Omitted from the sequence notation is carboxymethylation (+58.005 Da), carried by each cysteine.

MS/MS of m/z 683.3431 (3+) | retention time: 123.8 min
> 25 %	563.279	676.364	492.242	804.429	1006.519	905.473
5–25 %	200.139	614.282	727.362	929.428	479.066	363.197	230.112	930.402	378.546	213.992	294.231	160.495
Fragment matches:
mz,ion
563.279,y5
676.364,y6
492.242,y4
804.429,y7
1006.519,y9
905.473,y8
200.139,a2
614.282,b5
727.362,b6
929.428,b8
363.197,y3
230.112,int. TQ
Best hit: NLQEEISDLTTQIAETSR
Match confidence: 99%
Formula: C84H142N24O35; Mass error: +0.3 ppm; Observed mass: 2047.007 Da; Residues whose order the peaks leave open: N1-E5, S7-D8, T16-R18

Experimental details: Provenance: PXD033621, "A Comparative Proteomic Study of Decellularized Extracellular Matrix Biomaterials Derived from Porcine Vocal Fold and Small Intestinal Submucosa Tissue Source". The material is from Sus scrofa. Sample conditions: material: vocal fold; treatment: native (not decellularized). Enzyme: trypsin. MS/MS acquired on Orbitrap Fusion.